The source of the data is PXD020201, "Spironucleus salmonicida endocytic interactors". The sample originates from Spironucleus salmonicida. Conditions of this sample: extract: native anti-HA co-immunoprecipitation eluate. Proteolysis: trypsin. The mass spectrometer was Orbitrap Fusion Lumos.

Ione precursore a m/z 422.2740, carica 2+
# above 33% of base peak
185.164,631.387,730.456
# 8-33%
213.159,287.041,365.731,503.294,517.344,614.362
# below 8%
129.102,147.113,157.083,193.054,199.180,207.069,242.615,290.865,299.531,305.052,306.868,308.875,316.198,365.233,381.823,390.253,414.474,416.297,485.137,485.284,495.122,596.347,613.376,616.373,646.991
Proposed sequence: IVNTIRK
Certainty: 0.98
Close rivals: none
Error: -0.4 ppm
Intensity explained: 75%
Bonds covered: 5 of 6
Species: Spironucleus salmonicida
Measured neutral mass: 842.533 Da
Ion assignments: 147.113: y1, 416.297: y3, 517.344: y4, 631.387: y5, 316.198: y5^2, 730.456: y6, 365.731: y6^2, 213.159: b2, 129.102: y1-H2O, 613.376: y5-H2O, 614.362: y5-NH3, 185.164: a2, 485.284: int(NTIR)